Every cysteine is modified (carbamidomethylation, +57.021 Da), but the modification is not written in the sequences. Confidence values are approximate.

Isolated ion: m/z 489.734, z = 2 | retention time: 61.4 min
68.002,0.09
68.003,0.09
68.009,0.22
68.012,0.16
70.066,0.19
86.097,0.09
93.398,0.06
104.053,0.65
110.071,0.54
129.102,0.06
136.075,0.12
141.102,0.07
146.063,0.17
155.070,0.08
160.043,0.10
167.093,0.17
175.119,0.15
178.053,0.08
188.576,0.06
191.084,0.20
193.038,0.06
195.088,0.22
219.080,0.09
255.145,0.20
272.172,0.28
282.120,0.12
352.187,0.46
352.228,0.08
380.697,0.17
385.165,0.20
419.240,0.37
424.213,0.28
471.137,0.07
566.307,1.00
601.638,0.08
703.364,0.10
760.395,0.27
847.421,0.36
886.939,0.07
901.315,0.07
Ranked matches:
- MSGHFFPR (prob. 99%)
Intensity explained: 74% | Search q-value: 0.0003 | Order not fixed by the main ion series: none
Explained peaks:
imm(P) 70.066
imm(M) 104.053
imm(H) 110.071
internal GH-CO 167.093
y1+ 175.119
a2+ 191.084
internal GH 195.088
b2+ 219.080
y2-NH3+ 255.145
y2+ 272.172
internal SGH 282.120
y5++ 352.187
y6++ 380.697
y3+ 419.240
y7++ 424.213
y4+ 566.307
y5+ 703.364
y6+ 760.395
y7+ 847.421

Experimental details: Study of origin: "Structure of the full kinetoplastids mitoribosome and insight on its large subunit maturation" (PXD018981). Species listed for the study: Leishmania tarentolae and Trypanosoma cruzi cruzi. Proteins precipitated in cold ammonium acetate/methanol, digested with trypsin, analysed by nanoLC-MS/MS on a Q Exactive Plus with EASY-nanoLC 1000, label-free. Proteins were cut into peptides with trypsin.